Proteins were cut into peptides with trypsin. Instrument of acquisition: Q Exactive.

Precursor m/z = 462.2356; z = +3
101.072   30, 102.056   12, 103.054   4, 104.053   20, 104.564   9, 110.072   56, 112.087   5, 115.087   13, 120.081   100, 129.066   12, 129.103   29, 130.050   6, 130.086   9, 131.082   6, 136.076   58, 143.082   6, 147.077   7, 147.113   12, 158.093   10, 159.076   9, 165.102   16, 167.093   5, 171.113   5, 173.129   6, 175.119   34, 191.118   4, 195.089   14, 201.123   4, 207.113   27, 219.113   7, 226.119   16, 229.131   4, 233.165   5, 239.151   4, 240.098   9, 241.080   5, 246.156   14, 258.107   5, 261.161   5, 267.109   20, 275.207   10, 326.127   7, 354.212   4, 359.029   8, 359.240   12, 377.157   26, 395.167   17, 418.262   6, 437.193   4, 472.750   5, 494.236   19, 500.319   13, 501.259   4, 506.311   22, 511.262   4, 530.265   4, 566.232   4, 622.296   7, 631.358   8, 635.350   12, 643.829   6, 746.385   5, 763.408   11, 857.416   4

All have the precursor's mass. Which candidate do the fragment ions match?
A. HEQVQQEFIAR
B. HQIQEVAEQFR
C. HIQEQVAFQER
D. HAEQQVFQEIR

A, namely HEQVQQEFIAR. The b and y ion matches total 10 for A, 1 for B, 1 for C and 1 for D.

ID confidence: 0.99
Peak labels: 175.119: y1 +R, 246.156: y2 +A, 359.240: y3 +I, 506.311: y4 +F, 635.350: y5 +E, 763.408: y6 +Q, 267.109: b2 +HE, 395.167: b3 +Q, 494.236: b4 +V, 622.296: b5 +Q, 158.093: y1-NH3, 229.131: y2-NH3, 746.385: y6-NH3, 377.157: b3-H2O, 233.165: internal FI-CO, 240.098: internal EQ-H2O, 258.107: internal EQ, 261.161: internal FI, 101.072: Imm-Q, 102.056: Imm-E, 110.072: Imm-H, 112.087: Imm-R-NH3, 120.081: Imm-F